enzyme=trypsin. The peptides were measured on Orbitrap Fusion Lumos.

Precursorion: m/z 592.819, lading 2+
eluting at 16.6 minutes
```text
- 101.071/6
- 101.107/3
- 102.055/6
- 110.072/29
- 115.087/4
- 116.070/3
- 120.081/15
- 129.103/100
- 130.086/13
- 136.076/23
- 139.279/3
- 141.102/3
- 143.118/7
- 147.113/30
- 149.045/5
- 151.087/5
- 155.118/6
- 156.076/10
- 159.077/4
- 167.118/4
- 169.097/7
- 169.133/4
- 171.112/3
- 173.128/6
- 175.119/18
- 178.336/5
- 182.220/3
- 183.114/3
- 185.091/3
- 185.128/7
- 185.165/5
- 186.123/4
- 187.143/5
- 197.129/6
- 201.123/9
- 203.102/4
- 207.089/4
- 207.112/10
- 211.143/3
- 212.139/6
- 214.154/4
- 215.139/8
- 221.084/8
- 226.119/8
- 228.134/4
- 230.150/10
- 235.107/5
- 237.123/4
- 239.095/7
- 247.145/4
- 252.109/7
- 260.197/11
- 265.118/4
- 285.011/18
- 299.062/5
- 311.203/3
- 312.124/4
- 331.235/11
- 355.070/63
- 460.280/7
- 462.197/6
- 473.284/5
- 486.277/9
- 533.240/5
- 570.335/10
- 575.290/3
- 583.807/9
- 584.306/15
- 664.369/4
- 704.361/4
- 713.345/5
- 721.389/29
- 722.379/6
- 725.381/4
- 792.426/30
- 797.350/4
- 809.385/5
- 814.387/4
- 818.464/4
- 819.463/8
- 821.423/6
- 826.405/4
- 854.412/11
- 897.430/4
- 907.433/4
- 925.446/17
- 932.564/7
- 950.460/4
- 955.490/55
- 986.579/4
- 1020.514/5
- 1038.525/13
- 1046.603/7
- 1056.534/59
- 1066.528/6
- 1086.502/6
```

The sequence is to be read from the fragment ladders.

Neutral mass 1183.623 Da (precursor m/z 592.819, 2+).

Stepping through the y ions from the C-terminus, beginning from water plus a proton (19.018):
y1 147.113: +128.095 = K
y2 260.197: +113.084 = L/I
y3 331.235: +71.038 = A
y4 460.280: +129.045 = E
y6 664.369: +204.089 = tentatively F + G, order unknown
y7 721.389: +57.020 = G
y8 792.426: +71.037 = A
y9 955.490: +163.064 = Y
y10 1056.534: +101.044 = T
Delta mass, final y ion to intact peptide (MH+): 128.10 = K

b ions, from the N-terminus, starting at a proton (1.007):
b2 230.150: +229.143 = tentatively K + T, order unknown
b(n) 854.412: +624.262 = unidentified residues
b(n) 925.446: +71.034 = A
b(n) 1038.525: +113.079 = L/I
Gap from the last b ion to MH+ - H2O: 128.10 = K

So far the sequence reads KTYAG(204.089 Da)EALK, with masses in place of the unread parts. Mass does not tell L from I, so L stands for either.

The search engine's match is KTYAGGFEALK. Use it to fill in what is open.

204.089 Da is GF, whose residues add up to 204.090.
Calculated mass 1183.624 Da; observed 1183.623 Da.

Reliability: 99%
Annotated peaks:
| m/z | ion |
|---|---|
| 147.113 | y1 |
| 260.197 | y2 |
| 331.235 | y3 |
| 460.280 | y4 |
| 664.369 | y6 |
| 721.389 | y7 |
| 792.426 | y8 |
| 955.490 | y9 |
| 1056.534 | y10 |
| 230.150 | b2 |
| 854.412 | b8 |
| 925.446 | b9 |
| 1038.525 | b10 |
| 129.103 | y1-H2O |
| 130.086 | y1-NH3 |
| 704.361 | y7-NH3 |
| 212.139 | b2-H2O |
| 907.433 | b9-H2O |
| 1020.514 | b10-H2O |
| 101.107 | a1 |
| 584.306 | prec-NH3^2 |
| 102.055 | E immonium |
| 120.081 | F immonium |
| 136.076 | Y immonium |